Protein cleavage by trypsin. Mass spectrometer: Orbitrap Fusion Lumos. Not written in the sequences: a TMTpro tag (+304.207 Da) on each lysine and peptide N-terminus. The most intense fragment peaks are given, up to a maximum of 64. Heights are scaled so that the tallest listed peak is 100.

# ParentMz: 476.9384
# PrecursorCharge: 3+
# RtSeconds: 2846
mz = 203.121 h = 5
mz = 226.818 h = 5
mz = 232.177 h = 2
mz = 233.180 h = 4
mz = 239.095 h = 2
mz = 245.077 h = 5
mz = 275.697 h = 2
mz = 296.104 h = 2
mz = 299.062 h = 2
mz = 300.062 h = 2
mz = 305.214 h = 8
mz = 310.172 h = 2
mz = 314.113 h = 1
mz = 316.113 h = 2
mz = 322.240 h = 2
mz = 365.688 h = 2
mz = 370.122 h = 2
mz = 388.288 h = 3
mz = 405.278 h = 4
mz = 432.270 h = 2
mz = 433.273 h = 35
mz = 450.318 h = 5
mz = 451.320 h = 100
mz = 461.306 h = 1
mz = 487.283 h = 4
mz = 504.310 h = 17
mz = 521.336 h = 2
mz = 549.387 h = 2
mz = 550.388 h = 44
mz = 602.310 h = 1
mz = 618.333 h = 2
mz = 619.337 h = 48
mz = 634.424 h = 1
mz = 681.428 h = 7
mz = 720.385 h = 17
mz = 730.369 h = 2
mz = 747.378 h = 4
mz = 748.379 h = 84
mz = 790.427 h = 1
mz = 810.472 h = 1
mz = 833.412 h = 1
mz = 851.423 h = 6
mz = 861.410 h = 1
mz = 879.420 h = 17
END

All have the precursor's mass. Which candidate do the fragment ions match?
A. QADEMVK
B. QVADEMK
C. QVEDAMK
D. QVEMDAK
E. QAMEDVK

QADEMVK, candidate A. Counting the matched b and y ions gives 10 for A, 2 for B, 2 for C, 2 for D and 6 for E.

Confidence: 0.99
Fragment ions: 451.320 = y1 +K, 550.388 = y2 +V, 275.697 = y2++, 681.428 = y3 +M, 810.472 = y4 +E, 433.273 = b1 +Q, 504.310 = b2 +A, 619.337 = b3 +D, 748.379 = b4 +E, 879.420 = b5 +M, 487.283 = b2-NH3, 602.310 = b3-NH3, 730.369 = b4-H2O, 861.410 = b5-H2O, 405.278 = a1, 720.385 = a4, 851.423 = a5, 245.077 = internal DE, 316.113 = internal ADE, 305.214 = tag ion